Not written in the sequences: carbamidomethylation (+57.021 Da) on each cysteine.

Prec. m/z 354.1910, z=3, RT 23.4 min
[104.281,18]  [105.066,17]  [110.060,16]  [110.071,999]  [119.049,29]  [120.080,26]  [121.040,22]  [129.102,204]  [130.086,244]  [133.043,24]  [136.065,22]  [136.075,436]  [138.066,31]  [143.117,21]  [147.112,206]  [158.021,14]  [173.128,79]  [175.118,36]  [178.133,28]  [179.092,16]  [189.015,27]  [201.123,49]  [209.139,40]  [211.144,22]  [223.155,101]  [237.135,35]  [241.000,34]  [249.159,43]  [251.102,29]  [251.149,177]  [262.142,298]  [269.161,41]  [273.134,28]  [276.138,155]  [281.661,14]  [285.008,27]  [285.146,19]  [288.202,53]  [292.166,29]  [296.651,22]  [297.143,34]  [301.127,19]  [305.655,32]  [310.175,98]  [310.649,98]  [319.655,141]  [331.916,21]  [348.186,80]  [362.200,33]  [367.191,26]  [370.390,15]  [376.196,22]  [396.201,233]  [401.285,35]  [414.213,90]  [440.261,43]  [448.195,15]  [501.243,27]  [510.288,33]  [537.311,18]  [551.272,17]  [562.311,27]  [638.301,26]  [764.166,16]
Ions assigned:
* 147.112 = y1
* 310.175 = y2
* 510.288 = y4
* 251.149 = b2
* 414.213 = b3
* 551.272 = b4
* 276.138 = b4++
* 638.301 = b5
* 319.655 = b5++
* 376.196 = b6++
* 129.102 = y1-H2O
* 130.086 = y1-NH3
* 292.166 = y2-H2O
* 396.201 = b3-H2O
* 310.649 = b5-H2O++
* 367.191 = b6-H2O++
* 223.155 = a2
* 348.186 = parent-H2O+++
* 173.128 = int SL-CO
* 201.123 = int SL
* 273.134 = int YH-CO
* 301.127 = int YH
* 501.243 = int LYHS
* 110.071 = imm. H
* 136.075 = imm. Y
Candidate: HLYHSLYK
Confidence: secure, 99%
Modifications: none; Formula: C51H73N13O12; Theoretical neutral mass: 1059.5502 Da; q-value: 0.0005; Precursor neutral mass: 1059.551 Da; Order not shown by the fragments: H1-L2

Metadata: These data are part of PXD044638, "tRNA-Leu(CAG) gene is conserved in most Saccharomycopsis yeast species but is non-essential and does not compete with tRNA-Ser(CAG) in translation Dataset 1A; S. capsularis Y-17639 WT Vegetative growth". Sample: Saccharomycopsis capsularis. The study tests whether the conserved tRNA-Leu(CAG) gene in Saccharomycopsis yeasts leads to leucine translation of CUG codons, which are normally read as serine. This dataset holds proteomics of wild-type S. capsularis grown vegetatively on YPD agar, measured as whole cell lysates or pseudo-fractions. The sample: strain: NRRL Y-17639; genotype: wild type; material: cells; medium: YPD agar; time: vegetative growth, 3 days. Digestion enzyme: trypsin. Fragmentation: HCD; instrument: Q Exactive.